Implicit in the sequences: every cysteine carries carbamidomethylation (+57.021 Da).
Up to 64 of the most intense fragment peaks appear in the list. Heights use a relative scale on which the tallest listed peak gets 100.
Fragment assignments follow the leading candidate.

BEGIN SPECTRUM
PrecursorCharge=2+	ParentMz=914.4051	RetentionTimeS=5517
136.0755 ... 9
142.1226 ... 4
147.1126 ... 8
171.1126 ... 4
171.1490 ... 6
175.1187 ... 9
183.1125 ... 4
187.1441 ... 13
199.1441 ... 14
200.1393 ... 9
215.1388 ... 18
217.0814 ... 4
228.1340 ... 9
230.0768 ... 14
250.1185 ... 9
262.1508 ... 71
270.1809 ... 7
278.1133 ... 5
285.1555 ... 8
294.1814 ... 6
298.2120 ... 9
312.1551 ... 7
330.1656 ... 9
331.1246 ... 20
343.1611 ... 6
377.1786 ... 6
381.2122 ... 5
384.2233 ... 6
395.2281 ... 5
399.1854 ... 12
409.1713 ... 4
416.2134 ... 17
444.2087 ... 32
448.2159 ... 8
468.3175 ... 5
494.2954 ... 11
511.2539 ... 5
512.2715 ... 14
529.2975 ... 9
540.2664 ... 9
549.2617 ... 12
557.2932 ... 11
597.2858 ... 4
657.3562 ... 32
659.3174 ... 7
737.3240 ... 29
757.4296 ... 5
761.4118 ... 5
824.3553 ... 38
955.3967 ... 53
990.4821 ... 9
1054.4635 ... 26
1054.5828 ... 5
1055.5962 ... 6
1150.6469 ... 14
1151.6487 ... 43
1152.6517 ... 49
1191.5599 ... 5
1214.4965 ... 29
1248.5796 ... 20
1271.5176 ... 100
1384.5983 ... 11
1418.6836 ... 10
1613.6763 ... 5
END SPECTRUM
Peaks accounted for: 171.1126 (internal IG), 175.1187 (y1+), 187.1441 (a2+), 200.1393 (internal NI-CO), 215.1388 (b2+), 217.0814 (internal TD), 228.1340 (internal NI), 230.0768 (internal DN), 262.1508 (y2+), 285.1555 (internal NIG), 312.1551 (b3-H2O+), 330.1656 (b3+), 331.1246 (internal TDN), 343.1611 (internal DNI), 377.1786 (y3+), 416.2134 (a4+), 444.2087 (b4+), 448.2159 (y4+), 529.2975 (a5+), 540.2664 (b5-NH3+), 549.2617 (y5+), 557.2932 (b5+), 597.2858 (b6-NH3+), 737.3240 (y7+), 824.3553 (y8+), 955.3967 (y9+), 1054.4635 (y10+), 1214.4965 (y11+), 1271.5176 (y12+), 1384.5983 (y13+), 1613.6763 (y15+)
ID: ITDNIGCVMSGMTADSR [99%]
PTMs: only the fixed ones
Chemical formula: C71H122N22O28S3
Precursor mass error: -0.3 ppm
From protein: Proteasome subunit alpha type (LOC127368311, A0A8P4GGS9)
Residues: 72-88
Species: Dicentrarchus labrax
Neutral mass: 1826.796 Da
Residues the ladder does not order: I1-T2, G11-M12

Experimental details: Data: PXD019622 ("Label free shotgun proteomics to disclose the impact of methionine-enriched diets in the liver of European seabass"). The biological material was derived from Dicentrarchus labrax. Conditions of this sample: material: liver; time: 85 days of feeding. The protease used was trypsin. The peptides were measured on Q Exactive.